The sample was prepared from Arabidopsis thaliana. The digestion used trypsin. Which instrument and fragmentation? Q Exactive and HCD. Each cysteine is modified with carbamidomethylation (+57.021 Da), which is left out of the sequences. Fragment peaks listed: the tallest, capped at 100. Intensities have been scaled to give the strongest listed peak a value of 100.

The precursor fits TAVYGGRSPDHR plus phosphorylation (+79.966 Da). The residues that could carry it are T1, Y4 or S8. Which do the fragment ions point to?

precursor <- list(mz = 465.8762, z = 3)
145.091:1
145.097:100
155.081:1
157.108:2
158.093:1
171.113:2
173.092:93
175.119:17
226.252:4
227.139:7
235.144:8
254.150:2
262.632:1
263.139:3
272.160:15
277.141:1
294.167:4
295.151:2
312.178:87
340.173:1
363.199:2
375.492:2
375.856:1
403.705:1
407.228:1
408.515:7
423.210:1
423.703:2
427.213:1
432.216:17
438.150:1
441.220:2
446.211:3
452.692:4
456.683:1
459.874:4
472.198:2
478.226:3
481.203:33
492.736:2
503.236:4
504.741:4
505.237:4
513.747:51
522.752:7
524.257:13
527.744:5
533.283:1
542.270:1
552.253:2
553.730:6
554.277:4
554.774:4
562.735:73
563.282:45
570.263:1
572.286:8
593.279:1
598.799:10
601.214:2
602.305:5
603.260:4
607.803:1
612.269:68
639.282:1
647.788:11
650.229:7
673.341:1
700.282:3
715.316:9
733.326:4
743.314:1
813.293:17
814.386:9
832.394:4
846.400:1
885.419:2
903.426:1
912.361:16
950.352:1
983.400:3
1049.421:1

Ion(s) y7++ at 452.692 and y8++ at 481.203: match for S8, no match for Y4. The evidence from b2 at 173.092, y9++ at 562.735 and y10++ at 612.269 fits S8 and not T1. S8 is the modified position, so the peptide reads TAVYGGRS[Phospho]PDHR.

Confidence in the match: very high, 99%
Interpreted peaks: 145.10 = a2, 155.08 = b2-H2O, 157.11 = y1-H2O, 158.09 = y1-NH3, 171.11 = AV internal, 173.09 = b2, 175.12 = y1, 235.14 = VY-CO internal, 254.15 = b3-H2O, 262.63 = y4++, 263.14 = VY internal, 272.16 = b3, 294.17 = y2-H2O, 295.15 = y2-NH3, 312.18 = y2, 375.49 = y9+++, 403.71 = y7-H3PO4++, 408.52 = y10+++, 432.22 = y8-H3PO4++, 438.15 = GGRS[Phospho] internal, 452.69 = y7++, 459.87 = precursor-H2O+++, 472.20 = y8-H2O++, 481.20 = y8++, 513.75 = y9-H3PO4++, 524.26 = y4, 553.73 = y9-H2O++, 562.74 = y9++, 563.28 = y10-H3PO4++, 593.28 = y5-H3PO4, 598.80 = y11-H3PO4++, 603.26 = y10-H2O++, 612.27 = y10++, 647.79 = y11++